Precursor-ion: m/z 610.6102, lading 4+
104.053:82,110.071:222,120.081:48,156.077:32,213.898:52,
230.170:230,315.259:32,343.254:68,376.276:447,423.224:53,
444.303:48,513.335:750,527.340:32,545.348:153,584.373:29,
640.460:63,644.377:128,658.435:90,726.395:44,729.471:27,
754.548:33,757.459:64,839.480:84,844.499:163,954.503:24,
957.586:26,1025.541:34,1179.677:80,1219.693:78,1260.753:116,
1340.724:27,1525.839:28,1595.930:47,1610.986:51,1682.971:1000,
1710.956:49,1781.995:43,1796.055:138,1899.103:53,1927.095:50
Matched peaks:
* 104.053 = immonium M
* 110.071 = immonium H
* 120.081 = immonium F
* 230.170 = whole tag
* 315.259 = a1+
* 343.254 = b1+
* 376.276 = y1+
* 423.224 = internal PPID
* 444.303 = b2+
* 513.335 = y2+
* 527.340 = b3-H2O+
* 545.348 = b3+
* 644.377 = y3+
* 658.435 = b4+
* 729.471 = b5+
* 757.459 = y4+
* 844.499 = b6+
* 957.586 = b7+
* 1179.677 = y8+
* 1260.753 = b9+
* 1595.930 = y11+
* 1682.971 = b13+
* 1710.956 = y12+
* 1781.995 = y13+
* 1796.055 = b14+
* 1899.103 = a15+
* 1927.095 = b15+
Possible peptides:
* [+229.1629]-LTTLADLFRPPIDLMHK[+229.1629] [confident, 99%]
PTMs: a TMT 6/10/11-plex tag on the N-terminus and a TMT 6/10/11-plex tag on K17
Theoretical neutral mass: 2438.4125 Da
Precursor error: -0.3 ppm
Explained intensity: 88%
Cleavages seen: 12 of 16
Protein match: UBX domain-containing protein 7 (UBXN7, O94888)
Protein positions: 135-151
Protein's organism: Homo sapiens
Neutral mass: 2438.412 Da

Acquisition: The sample analysed here came from Homo sapiens. Experimental condition: material: esophageal biopsy; multiplexed: Barrett's esophagus, paired adjacent normal and non-Barrett's control biopsies. The digesting enzyme was trypsin. The spectra were recorded on Q Exactive HF-X. Charge deconvolution was applied to those fragments whose charge was readable.